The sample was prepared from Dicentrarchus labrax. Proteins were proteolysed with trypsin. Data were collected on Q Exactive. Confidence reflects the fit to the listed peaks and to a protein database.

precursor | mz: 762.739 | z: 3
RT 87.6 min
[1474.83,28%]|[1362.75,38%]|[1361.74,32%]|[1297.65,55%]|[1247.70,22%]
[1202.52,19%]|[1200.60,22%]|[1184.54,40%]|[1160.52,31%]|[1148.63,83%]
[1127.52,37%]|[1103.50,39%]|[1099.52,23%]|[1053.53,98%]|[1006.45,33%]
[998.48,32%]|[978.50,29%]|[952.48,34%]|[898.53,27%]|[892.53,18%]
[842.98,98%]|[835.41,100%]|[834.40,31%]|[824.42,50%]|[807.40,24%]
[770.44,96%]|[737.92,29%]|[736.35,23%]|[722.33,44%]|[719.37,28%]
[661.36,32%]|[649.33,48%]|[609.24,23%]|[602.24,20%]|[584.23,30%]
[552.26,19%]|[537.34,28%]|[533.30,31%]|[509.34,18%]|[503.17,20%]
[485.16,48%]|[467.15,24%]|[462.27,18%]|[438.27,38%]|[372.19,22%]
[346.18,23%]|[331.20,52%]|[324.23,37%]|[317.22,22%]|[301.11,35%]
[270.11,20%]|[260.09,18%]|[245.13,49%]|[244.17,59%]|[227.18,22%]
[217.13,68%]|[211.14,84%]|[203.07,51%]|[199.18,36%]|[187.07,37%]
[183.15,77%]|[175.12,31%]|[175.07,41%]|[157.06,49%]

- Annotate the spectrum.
  175.07 (a2), 203.07 (b2), 244.17 (y2), 260.09 (b3), 301.11 (internal GGGE), 324.23 (internal PIL), 331.20 (y3), 438.27 (internal PILN), 485.16 (b6-H2O), 503.17 (b6), 537.34 (internal PILNV), 584.23 (b7-H2O), 602.24 (b7), 737.92 (y13(2+)), 770.44 (y7), 807.40 (b16(2+)), 842.98 (y15(2+)), 892.53 (y16(2+)), 898.53 (y8), 978.50 (b19(2+)), 1148.63 (y10), 1247.70 (y11), 1361.74 (y12), 1362.75 (y12 iso1), 1474.83 (y13)

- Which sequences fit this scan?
  SDGGGEVPILNVSYKPQTISPK
Certainty: very high
Looks chimeric with: YRC(cam)ELLYEGPGDDEAAMGIK, charge 3, m/z 763.02; its peaks: 317.22 (y3), 609.24 (b4), 719.37 (y7), 722.33 (b5), 834.40 (y8), 835.41 (b6), 998.48 (b7), 1006.45 (y10), 1103.50 (y11), 1127.52 (b8), 1160.52 (y12), 1184.54 (b9)